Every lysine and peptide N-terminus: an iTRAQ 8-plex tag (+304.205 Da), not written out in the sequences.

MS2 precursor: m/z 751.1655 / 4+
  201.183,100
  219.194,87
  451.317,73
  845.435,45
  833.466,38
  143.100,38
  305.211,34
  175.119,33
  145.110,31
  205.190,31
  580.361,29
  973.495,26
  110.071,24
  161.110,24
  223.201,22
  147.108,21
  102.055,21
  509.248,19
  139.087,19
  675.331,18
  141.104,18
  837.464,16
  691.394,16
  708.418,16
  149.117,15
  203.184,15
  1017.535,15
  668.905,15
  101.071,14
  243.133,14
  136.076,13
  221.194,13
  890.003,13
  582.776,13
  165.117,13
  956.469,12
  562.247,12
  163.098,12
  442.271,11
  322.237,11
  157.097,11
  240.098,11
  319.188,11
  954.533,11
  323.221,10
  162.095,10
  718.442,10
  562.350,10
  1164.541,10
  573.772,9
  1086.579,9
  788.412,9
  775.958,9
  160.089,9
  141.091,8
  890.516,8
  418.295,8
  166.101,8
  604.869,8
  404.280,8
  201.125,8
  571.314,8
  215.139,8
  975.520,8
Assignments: 451.317 y1 | 580.361 y2 | 708.418 y3 | 837.464 y4 | 604.869 b5++ | 668.905 b6++ | 718.442 b7++ | 775.958 b8++ | 833.466 b9++ | 890.003 b10++ | 954.533 b11++ | 562.350 y2-H2O | 691.394 y3-NH3 | 1017.535 b13-H2O++ | 101.071 Q immonium | 102.055 E immonium | 305.211 tag ion
Matches:
#1 TKLEQQVDDLEGSLEQEK - almost certain, 99%
Mods: only the fixed ones; Precursor mass error: -1.8 ppm; Intensity explained: 28%; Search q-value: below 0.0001; Taxon: Acanthochromis polyacanthus; Measured neutral mass: 3000.633 Da; Order taken from the database: T1-Q5, G12-L14

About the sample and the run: Organism: Acanthochromis polyacanthus. Recorded for this sample: material: whole brain; time: juvenile, 5 weeks old; extract: protein, tryptic peptides, SCX fractionated; mixed channels: control and elevated CO2 (short-term, long-term, inter-generational) for sensitive and tolerant parental phenotypes. Proteolysis was carried out with trypsin. Instrument: Q Exactive HF.